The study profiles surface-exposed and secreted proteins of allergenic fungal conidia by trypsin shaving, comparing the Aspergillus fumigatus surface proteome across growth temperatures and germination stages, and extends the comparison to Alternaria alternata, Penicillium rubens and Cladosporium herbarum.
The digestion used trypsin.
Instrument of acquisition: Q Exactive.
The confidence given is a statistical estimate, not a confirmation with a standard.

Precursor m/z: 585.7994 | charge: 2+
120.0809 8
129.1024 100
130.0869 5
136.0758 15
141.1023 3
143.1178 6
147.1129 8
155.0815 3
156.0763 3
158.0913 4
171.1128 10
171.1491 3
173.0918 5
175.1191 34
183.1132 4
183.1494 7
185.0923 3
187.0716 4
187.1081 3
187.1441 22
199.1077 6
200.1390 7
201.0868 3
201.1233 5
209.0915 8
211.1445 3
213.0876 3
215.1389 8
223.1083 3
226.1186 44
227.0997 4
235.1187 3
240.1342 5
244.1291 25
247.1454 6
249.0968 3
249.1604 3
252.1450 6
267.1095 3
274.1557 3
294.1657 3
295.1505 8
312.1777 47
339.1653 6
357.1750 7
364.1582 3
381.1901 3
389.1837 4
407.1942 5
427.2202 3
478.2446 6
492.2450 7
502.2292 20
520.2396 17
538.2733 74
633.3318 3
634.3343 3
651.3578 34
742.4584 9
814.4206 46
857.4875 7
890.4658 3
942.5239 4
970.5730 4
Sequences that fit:
1) [Acetyl]-ADKYIPEHR (secure, 99%)
PTMs: acetylation on the N-terminus | Formula: C52H79N15O16 | Backbone bonds with an ion: 6 of 8 | Neutral mass: 1169.584 Da | Residues whose order the peaks leave open: A1-D2, P6-E7
Explained peaks:
136.0758 → imm(Y)
158.0913 → y1-NH3
175.1191 → y1
183.1494 → int. IP-CO
201.0868 → a2
211.1445 → int. IP
244.1291 → int. DK
249.0968 → int. EH-H2O
267.1095 → int. EH
294.1657 → y2-H2O
295.1505 → y2-NH3
312.1777 → y2
339.1653 → b3-H2O
357.1750 → b3
407.1942 → int. DKY
492.2450 → a4
502.2292 → b4-H2O
520.2396 → b4
538.2733 → y4
634.3343 → y5-NH3
651.3578 → y5
814.4206 → y6
942.5239 → y7